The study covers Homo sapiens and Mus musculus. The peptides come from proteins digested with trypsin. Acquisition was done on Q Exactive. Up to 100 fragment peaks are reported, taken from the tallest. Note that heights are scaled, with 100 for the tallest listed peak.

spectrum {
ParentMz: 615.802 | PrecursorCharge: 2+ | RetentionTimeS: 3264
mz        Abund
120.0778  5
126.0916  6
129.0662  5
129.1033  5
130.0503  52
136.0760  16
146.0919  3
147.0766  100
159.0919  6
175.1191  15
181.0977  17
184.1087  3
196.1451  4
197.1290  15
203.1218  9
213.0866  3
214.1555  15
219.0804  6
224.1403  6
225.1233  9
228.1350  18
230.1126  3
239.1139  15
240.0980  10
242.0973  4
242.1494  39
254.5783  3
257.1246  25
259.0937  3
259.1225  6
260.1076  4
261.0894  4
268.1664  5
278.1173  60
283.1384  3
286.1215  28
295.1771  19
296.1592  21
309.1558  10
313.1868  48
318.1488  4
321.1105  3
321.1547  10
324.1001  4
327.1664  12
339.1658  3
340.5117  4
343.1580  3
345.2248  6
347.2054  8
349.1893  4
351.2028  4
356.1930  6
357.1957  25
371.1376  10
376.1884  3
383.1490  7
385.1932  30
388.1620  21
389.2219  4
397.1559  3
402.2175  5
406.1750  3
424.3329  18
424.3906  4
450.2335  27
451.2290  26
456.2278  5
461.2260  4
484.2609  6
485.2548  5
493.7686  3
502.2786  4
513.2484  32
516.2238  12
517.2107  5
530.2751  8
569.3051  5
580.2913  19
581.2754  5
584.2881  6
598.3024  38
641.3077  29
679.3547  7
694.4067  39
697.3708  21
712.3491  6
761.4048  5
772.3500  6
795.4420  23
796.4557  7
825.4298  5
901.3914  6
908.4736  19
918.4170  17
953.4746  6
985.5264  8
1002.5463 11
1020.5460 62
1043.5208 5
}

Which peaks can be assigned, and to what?
mz,ion
147.08,y1 +Q
278.12,y2 +M
406.18,y3 +Q
918.42,y8
242.15,b2 +QL
313.19,b3 +A
598.30,b6 +PGM
697.37,b7 +V
825.43,b8 +Q
129.07,y1-H2O
130.05,y1-NH3
260.11,y2-H2O
261.09,y2-NH3
388.16,y3-H2O
516.22,y4-H2O
517.21,y4-NH3
901.39,y8-NH3
224.14,b2-H2O
225.12,b2-NH3
295.18,b3-H2O
296.16,b3-NH3
450.23,b5-NH3
580.29,b6-H2O
581.28,b6-NH3
679.35,b7-H2O
214.16,a2
228.14,int. VQ
257.12,int. QQ
286.12,int. PGM
356.19,int. VQQ
385.19,int. PGMV
513.25,int. PGMVQ
641.31,int. PGMVQQ

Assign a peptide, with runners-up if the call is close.
* QLAPGMVQQMQ: 99%